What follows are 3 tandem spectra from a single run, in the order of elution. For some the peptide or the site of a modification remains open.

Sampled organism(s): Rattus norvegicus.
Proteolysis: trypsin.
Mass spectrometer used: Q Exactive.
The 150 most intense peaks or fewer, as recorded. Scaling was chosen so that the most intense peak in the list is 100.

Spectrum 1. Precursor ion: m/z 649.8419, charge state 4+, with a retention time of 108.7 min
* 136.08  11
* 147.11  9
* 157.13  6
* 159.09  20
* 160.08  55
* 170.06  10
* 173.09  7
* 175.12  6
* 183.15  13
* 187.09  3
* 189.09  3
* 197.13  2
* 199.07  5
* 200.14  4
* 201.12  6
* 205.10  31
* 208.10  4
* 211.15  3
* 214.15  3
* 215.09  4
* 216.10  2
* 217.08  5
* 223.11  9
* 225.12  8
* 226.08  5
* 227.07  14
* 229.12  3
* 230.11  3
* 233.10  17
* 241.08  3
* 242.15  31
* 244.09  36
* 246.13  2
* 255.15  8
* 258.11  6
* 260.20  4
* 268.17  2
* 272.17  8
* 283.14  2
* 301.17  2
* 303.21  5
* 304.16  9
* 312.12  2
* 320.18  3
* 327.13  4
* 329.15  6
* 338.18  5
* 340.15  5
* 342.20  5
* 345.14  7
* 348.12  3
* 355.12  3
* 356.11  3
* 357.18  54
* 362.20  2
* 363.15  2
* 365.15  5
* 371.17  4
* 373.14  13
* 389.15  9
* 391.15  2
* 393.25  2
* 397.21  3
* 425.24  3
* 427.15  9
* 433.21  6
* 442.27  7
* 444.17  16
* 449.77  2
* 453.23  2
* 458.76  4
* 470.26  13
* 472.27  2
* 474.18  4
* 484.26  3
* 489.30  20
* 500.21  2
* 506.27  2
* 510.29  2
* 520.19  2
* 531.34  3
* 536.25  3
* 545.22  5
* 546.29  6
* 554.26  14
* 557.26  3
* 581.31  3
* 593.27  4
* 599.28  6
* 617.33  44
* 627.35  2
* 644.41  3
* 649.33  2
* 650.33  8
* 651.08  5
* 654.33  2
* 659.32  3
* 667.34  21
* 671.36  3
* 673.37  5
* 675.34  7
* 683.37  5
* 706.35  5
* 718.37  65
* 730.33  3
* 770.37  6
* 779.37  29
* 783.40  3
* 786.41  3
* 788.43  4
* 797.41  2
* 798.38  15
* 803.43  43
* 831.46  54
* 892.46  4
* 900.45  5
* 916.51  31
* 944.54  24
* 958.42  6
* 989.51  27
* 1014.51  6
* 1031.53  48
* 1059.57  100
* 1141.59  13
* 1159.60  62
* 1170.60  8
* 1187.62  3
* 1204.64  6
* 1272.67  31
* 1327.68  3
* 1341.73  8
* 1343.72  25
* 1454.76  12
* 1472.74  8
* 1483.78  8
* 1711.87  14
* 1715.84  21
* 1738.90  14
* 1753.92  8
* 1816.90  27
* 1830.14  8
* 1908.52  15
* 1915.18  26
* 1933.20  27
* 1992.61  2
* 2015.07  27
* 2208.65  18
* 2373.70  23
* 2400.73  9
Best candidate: WLSYPETQHIPLSQHMLGFALK
Confidence: 0.60
Other contenders: none of these, probability 0.40
Peak annotations: 136.08: immonium Y, 147.11: y1, 159.09: immonium W, 260.20: y2, 268.17: y5^2+, 272.17: a2, 458.76: y8^2+, 671.36: y12^2+, 900.45: b15-H2O^2+, 916.51: y8, 1031.53: b17^2+, 1341.73: y12
Another precursor seems to contribute: MTDQEAIQDLWQWRK/3 at m/z 649.98, with 233.10: b2, 303.21: y2, 348.12: b3, 489.30: y3, 803.43: y5, 1159.60: y8, 1343.72: y10, 1715.84: y13, 1816.90: y14

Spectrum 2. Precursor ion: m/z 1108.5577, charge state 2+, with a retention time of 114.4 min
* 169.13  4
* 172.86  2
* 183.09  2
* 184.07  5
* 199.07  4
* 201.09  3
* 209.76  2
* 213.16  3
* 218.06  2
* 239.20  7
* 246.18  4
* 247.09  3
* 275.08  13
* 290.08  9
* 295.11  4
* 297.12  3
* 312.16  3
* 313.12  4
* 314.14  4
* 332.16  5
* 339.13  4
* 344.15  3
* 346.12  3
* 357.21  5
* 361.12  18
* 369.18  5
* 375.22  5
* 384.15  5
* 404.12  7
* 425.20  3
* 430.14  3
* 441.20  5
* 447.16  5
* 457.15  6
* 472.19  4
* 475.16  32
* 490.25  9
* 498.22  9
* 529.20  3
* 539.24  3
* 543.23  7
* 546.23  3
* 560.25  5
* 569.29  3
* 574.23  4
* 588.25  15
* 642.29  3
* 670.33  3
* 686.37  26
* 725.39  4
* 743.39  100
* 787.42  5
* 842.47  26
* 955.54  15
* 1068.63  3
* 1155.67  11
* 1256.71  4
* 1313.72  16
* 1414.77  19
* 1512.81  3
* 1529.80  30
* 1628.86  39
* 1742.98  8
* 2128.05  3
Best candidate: GGC[Carbamidomethyl]EAIVDTGTSLLVGPVDEVK
Confidence: 0.99
Matched intensity: 79%
Peak annotations: 201.09: internal EA, 213.16: internal IV, 218.06: internal GC[Carbamidomethyl], 246.18: y2, 247.09: a3, 275.08: b3, 290.08: internal C[Carbamidomethyl]E, 312.16: internal PVD, 344.15: internal VDE, 357.21: y3-H2O, 361.12: internal C[Carbamidomethyl]EA, 369.18: internal GPVD, 375.22: y3, 404.12: b4, 441.20: internal PVDE, 447.16: a5, 457.15: b5-H2O, 475.16: b5, 490.25: y4, 560.25: a6, 588.25: b6, 686.37: y6, 725.39: y7-H2O, 743.39: y7, 842.47: y8, 955.54: y9, 1068.63: y10, 1155.67: y11, 1256.71: y12, 1313.72: y13, 1414.77: y14, 1529.80: y15, 1628.86: y16

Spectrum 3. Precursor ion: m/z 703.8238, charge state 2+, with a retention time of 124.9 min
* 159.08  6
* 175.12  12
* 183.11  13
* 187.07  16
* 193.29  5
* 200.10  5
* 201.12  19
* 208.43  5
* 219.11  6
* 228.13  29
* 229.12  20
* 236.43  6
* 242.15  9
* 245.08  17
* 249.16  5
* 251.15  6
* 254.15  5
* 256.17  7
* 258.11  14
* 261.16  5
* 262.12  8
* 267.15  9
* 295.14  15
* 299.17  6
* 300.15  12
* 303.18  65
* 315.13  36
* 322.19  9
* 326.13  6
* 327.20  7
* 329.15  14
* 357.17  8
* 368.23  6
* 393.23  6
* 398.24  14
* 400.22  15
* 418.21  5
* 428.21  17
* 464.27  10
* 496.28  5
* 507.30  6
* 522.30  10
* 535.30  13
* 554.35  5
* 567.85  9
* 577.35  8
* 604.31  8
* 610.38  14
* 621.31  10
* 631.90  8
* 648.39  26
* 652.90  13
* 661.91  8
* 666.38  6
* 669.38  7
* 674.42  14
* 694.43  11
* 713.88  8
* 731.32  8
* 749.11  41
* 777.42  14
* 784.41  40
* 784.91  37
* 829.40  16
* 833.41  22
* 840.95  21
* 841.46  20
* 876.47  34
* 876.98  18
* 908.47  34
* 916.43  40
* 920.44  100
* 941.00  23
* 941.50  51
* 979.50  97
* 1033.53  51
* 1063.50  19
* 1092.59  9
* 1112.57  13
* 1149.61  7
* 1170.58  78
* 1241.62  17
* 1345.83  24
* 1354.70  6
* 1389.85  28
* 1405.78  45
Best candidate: EDVFSC[Carbamidomethyl]FSFLR
Confidence: 0.90
Matched intensity: 8%
Peak annotations: 175.12: y1, 245.08: b2, 326.13: b3-H2O, 522.30: y4, 669.38: y5, 829.40: y6, 916.43: y7, 1063.50: y8
Another precursor seems to contribute: DAAGIAMEAIAFAR/2 at m/z 703.86, with 187.07: b2, 258.11: b3, 315.13: b4, 393.23: y3, 428.21: b5, 464.27: y4, 577.35: y5, 648.39: y6, 777.42: y7, 908.47: y8, 979.50: y9, 1149.61: y11